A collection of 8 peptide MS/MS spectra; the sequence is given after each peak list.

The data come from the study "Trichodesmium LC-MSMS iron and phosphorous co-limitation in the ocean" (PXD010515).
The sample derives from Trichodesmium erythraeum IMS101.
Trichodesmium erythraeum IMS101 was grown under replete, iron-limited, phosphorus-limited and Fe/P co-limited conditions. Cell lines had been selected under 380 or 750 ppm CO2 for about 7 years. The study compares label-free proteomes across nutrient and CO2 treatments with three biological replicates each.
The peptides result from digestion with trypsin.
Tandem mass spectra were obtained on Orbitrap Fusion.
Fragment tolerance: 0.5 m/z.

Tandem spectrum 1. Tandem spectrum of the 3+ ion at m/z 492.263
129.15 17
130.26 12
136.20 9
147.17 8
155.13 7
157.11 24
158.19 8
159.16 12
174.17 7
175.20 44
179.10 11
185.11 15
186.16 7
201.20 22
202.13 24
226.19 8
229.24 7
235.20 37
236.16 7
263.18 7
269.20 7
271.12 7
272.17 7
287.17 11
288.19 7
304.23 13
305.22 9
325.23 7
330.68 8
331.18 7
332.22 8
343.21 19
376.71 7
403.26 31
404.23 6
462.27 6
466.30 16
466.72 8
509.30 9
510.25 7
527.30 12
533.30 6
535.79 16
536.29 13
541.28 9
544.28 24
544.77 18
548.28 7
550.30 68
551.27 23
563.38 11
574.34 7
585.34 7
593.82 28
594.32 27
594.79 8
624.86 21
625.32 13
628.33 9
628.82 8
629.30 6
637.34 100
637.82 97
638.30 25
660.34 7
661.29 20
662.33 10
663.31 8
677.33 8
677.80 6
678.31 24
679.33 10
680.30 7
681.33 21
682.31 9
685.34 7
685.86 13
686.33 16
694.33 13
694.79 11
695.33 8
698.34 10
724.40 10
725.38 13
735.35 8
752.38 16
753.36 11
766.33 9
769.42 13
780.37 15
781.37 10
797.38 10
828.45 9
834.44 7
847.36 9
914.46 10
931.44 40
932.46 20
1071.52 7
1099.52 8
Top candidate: SNSVRPGVQFVER, 99%
Theoretical neutral mass: 1473.7688 Da
Source protein: Microcompartments protein (Tery_3396, Q10Z27)
Assigned peaks: 637.34 is y_11++, 550.30 is y_4, 175.20 is y_1, 931.44 is y_8, 403.26 is y_3, 593.82 is y_10++, 157.11 is y_1-H2O, 202.13 is b_2, 678.31 is y_5, 544.28 is b_5 or y_9++, 551.27 is y_4 iso1, 932.46 is y_8 iso1, 661.29 is y_5-NH3, 466.30 is y_8++, 185.11 is b_2-NH3, 694.33 is y_12++, 304.23 is y_2, 527.30 is b_5-NH3, 287.17 is y_2-NH3, 797.38 is b_8, 698.34 is b_7, 679.33 is y_5 iso1, 662.33 is y_5-NH3 iso1, 271.12 is b_3-H2O, 660.34 is y_5-H2O, 174.17 is a_2, 834.44 is y_7, 533.30 is y_4-NH3, 404.23 is y_3 iso1

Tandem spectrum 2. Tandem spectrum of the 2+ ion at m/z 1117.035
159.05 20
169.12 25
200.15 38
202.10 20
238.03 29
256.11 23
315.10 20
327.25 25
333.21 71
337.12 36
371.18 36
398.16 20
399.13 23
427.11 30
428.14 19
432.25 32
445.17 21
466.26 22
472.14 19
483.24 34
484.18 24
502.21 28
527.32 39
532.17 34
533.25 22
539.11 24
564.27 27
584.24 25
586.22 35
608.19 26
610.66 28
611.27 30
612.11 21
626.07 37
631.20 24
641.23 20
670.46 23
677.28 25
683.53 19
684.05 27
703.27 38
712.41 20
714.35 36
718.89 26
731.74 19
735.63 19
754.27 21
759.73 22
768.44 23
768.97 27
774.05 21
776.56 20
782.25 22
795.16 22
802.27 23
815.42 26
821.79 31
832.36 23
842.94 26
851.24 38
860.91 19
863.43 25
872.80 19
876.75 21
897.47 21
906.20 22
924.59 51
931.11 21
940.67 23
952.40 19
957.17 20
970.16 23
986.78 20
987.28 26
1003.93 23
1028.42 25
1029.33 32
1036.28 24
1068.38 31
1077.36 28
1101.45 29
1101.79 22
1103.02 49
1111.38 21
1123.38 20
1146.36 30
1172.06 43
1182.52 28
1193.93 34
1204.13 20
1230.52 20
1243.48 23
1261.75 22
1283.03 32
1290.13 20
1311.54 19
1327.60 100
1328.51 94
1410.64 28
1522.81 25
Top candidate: EFPASVQM(+15.99)PEGENLQQVWK, 99%
Theoretical neutral mass: 2232.0521 Da
Source protein: Phosphoglycerate mutase (Tery_2181, Q113B2)
Assigned peaks: 1327.60 is y_11, 1328.51 is y_11 iso1, 333.21 is y_2, 851.24 is y_14++, 532.17 is b_5, 432.25 is y_3, 427.11 is b_4-H2O, 1101.45 is y_9, 631.20 is b_6, 906.20 is b_8, 897.47 is y_7-H2O, 445.17 is b_4, 315.10 is y_2-H2O, 1230.52 is y_10, 159.05 is imm W

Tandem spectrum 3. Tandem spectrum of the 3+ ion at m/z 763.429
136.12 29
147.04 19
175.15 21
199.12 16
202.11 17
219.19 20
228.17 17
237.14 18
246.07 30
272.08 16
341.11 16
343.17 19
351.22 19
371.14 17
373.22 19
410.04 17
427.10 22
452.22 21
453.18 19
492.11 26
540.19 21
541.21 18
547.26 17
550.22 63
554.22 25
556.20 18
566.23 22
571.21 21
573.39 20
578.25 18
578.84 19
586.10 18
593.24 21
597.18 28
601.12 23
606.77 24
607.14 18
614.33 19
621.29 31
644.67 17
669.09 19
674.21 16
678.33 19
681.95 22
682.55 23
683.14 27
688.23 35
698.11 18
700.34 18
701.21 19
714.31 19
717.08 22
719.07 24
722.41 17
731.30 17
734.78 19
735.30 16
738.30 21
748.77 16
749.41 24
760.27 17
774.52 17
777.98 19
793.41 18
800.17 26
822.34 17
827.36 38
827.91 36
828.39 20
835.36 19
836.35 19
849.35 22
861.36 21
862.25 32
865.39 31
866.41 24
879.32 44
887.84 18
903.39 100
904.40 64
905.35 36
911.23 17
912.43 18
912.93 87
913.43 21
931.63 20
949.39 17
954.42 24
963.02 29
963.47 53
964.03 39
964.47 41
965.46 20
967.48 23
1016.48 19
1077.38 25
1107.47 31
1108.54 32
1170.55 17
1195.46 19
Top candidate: LIHTGISIELPSGTEAQIRPR, 99%
Theoretical neutral mass: 2287.2648 Da
Source protein: Deoxyuridine 5'-triphosphate nucleotidohydrolase (dut, Q113K0)
Assigned peaks: 912.93 is y_17++, 963.47 is y_18++, 827.36 is y_15++, 688.23 is y_19+++, 175.15 is y_1, 835.36 is b_8, 722.41 is b_7 or y_6-H2O, 272.08 is y_2, 199.12 is a_2

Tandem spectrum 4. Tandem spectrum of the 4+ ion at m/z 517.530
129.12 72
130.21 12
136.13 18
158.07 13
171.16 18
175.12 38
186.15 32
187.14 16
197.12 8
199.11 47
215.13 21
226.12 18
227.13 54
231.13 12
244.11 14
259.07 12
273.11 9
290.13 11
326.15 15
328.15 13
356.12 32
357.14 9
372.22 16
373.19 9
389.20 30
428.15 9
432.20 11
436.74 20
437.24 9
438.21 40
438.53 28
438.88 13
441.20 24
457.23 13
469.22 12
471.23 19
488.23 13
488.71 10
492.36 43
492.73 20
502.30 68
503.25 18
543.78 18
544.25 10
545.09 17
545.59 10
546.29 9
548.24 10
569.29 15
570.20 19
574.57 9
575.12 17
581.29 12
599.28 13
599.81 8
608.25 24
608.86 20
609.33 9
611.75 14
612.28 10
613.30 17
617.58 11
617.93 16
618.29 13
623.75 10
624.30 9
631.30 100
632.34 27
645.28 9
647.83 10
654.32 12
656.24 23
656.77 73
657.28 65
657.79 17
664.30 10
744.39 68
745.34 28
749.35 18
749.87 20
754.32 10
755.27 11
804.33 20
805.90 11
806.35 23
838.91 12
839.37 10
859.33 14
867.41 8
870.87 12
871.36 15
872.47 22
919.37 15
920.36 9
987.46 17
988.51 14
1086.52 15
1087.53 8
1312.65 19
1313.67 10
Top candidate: TPEELGKPEVDKLELVDR, 99%
Theoretical neutral mass: 2066.0895 Da
Source protein: Valine--tRNA ligase (valS, Q10YZ0)
Assigned peaks: 631.30 is y_5, 656.77 is y_11++, 744.39 is y_6, 502.30 is y_4, 199.11 is b_2, 438.21 is y_11+++, 175.12 is y_1, 389.20 is y_3, 745.34 is y_6 iso1, 632.34 is y_5 iso1, 608.25 is y_10++, 872.47 is y_7, 749.87 is y_13++, 570.20 is b_5, 1312.65 is y_11, 503.25 is y_4 iso1, 543.78 is y_9++, 613.30 is y_5-H2O, 987.46 is y_8, 372.22 is y_3-NH3, 1086.52 is y_9, 457.23 is b_4, 328.15 is b_3, 599.28 is a_6 or y_10-H2O++, 158.07 is y_1-NH3, 290.13 is y_2, 805.90 is y_14++, 1313.67 is y_11 iso1, 273.11 is y_2-NH3, 1087.53 is y_9 iso1

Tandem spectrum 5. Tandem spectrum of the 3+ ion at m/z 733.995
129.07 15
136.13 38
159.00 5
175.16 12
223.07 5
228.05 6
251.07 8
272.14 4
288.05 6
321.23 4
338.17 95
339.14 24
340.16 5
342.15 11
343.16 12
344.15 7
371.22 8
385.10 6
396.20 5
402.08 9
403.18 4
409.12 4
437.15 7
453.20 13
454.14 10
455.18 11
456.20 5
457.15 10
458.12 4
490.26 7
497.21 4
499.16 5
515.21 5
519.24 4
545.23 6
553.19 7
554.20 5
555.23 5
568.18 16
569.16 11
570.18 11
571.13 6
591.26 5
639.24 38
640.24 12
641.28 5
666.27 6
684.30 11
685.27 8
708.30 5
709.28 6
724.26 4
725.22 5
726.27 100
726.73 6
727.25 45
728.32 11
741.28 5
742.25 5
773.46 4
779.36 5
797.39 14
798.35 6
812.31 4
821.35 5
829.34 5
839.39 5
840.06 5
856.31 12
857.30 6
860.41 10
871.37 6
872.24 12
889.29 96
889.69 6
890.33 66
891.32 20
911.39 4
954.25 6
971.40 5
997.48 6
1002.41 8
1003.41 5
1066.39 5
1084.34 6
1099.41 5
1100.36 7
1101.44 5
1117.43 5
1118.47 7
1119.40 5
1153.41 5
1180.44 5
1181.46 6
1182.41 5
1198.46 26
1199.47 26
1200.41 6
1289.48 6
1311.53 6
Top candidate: VKDPDELNGDDIYSADDYR, 99%
Theoretical neutral mass: 2198.9604 Da
Source protein: Glycine cleavage system H protein (gcvH, Q10UY0)
Assigned peaks: 726.27 is y_6, 889.29 is y_7, 338.17 is y_2, 639.24 is y_5, 136.13 is imm Y, 1198.46 is b_11, 568.18 is y_4, 797.39 is b_7, 453.20 is y_3, 640.24 is y_5 iso1, 343.16 is b_3, 175.16 is y_1, 684.30 is b_6, 1002.41 is y_8, 709.28 is y_6-NH3, 1311.53 is b_12, 871.37 is y_7-H2O, 228.05 is b_2, 798.35 is b_7 iso1, 666.27 is b_6-H2O, 1289.48 is y_11, 1003.41 is y_8 iso1, 1180.44 is b_11-H2O, 555.23 is b_5, 708.30 is y_6-H2O, 779.36 is b_7-H2O, 1117.43 is y_9, 911.39 is b_8

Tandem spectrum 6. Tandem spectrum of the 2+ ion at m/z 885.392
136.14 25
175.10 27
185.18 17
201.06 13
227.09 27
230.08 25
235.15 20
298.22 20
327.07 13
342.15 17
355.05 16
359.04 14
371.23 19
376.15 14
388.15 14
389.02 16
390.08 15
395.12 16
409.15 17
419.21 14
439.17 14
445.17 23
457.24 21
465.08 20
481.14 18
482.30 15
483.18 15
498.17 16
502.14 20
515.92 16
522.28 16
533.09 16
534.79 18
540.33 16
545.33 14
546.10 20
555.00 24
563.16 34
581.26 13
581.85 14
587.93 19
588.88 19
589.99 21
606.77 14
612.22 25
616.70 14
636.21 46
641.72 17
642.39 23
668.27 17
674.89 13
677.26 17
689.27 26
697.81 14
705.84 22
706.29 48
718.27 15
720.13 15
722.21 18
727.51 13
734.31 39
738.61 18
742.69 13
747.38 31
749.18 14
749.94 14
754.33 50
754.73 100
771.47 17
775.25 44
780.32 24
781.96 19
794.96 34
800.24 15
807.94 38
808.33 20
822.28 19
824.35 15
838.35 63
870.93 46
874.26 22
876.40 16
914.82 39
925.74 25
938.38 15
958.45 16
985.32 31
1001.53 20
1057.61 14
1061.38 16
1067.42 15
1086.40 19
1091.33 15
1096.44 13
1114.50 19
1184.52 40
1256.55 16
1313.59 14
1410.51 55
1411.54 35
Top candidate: DFPPEAQFSDNFAER, 99%
Theoretical neutral mass: 1768.7693 Da
Source protein: Uncharacterized protein (Tery_3895, Q10XU4)
Assigned peaks: 754.73 is y_13++, 838.35 is y_7, 1410.51 is y_12, 706.29 is y_12++, 636.21 is y_5, 1184.52 is y_10, 1411.54 is y_12 iso1, 985.32 is y_8, 175.10 is y_1, 457.24 is b_4, 235.15 is a_2, 342.15 is b_3-H2O, 522.28 is y_4, 876.40 is parent-H2O++, 1313.59 is y_11, 439.17 is b_4-H2O, 1096.44 is y_9-NH3

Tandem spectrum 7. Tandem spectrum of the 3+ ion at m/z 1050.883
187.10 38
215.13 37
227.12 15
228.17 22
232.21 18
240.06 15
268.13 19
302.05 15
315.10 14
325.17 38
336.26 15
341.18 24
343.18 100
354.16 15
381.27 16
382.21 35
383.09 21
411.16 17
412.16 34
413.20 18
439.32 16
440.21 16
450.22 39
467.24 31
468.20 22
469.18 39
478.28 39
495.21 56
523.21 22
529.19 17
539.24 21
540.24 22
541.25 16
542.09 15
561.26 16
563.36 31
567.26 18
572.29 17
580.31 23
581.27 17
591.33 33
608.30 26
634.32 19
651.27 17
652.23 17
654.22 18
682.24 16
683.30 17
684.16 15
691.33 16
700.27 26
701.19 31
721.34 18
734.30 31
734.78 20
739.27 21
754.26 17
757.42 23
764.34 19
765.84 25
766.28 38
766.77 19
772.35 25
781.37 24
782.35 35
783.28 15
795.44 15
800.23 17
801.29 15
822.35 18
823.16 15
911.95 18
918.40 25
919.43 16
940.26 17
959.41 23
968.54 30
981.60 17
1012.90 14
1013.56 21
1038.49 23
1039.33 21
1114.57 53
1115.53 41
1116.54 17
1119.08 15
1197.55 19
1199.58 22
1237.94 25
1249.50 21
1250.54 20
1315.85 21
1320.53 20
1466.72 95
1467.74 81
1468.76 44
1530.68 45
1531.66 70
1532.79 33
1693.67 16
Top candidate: DVQWNGVTIIGPLNLPATM(+15.99)PVHASELYAK, 98%
Theoretical neutral mass: 3149.6220 Da
Source protein: NAD(P) transhydrogenase subunit alpha part 1 (Tery_4705, Q10VQ6)
Assigned peaks: 343.18 is b_3, 1114.57 is y_10, 1530.68 is y_14, 1115.53 is y_10 iso1, 766.28 is y_14++, 325.17 is b_3-H2O, 187.10 is a_2, 215.13 is b_2, 782.35 is b_7-NH3, 700.27 is b_6, 918.40 is y_8, 781.37 is y_7, 1013.56 is b_9, 764.34 is y_7-NH3, 822.35 is y_15++, 529.19 is b_4, 754.26 is b_14++, 683.30 is b_6-NH3, 919.43 is y_8 iso1, 682.24 is b_6-H2O or y_12++, 381.27 is y_3, 783.28 is b_7-NH3 iso1, 315.10 is a_3, 1012.90 is y_19++ or y_28+++

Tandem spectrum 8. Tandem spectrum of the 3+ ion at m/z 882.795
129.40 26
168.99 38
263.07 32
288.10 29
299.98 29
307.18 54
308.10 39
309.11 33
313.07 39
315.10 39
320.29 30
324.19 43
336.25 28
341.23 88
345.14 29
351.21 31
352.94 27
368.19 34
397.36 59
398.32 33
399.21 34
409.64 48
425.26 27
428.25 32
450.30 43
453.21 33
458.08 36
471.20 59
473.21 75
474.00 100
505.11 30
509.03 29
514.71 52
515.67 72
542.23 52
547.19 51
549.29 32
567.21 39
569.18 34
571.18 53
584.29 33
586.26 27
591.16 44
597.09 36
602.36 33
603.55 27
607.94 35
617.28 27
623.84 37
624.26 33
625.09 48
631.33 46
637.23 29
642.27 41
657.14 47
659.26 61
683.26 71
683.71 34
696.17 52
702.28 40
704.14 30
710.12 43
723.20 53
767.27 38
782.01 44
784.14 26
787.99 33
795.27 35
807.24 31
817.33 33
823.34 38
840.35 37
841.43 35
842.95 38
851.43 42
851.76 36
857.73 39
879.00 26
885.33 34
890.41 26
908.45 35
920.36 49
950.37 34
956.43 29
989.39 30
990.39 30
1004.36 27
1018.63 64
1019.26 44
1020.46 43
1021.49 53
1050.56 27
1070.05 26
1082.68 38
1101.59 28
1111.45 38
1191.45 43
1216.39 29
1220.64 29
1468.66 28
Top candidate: (-17.03)-QTIM(+15.99)PLLSEVSDIAQAVGAVNTVYK, 90%
Theoretical neutral mass: 2645.3622 Da
Source protein: Shikimate dehydrogenase (NADP(+)) (aroE, Q113A7)
Assigned peaks: 473.21 is b_4, 683.26 is b_6, 723.20 is y_6, 1021.49 is y_10, 657.14 is b_12++, 851.43 is y_8, 1111.45 is b_10, 950.37 is y_9, 624.26 is y_5, 1220.64 is y_12, 1004.36 is y_10-NH3